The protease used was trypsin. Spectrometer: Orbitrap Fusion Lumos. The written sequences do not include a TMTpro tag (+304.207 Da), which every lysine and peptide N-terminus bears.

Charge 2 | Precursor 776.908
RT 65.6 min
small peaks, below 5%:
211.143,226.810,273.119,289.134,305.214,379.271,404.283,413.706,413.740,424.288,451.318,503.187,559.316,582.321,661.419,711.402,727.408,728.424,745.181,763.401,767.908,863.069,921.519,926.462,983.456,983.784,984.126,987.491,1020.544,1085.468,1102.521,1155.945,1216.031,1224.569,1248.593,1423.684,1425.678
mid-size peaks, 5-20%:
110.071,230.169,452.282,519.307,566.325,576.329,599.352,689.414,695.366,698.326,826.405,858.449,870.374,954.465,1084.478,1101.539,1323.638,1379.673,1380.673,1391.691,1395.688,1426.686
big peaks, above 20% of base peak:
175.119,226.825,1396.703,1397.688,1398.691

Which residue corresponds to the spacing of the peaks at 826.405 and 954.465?
The match is glutamine (Q): gap 128.060, residue mass 128.059.

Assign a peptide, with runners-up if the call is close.
FNEMQPIVDR (confident)

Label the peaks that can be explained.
{"y1": 175.119, "y5": 599.352, "y6": 727.408, "y7": 858.449, "y8": 987.491, "y9": 1101.539, "b1": 452.282, "b2": 566.325, "b3": 695.366, "b4": 826.405, "b5": 954.465, "y2-NH3": 273.119, "y5-NH3": 582.321, "a1": 424.288, "parent-H2O^2+": 767.908, "internal NEMQ": 503.187, "cleaved tag": 305.214}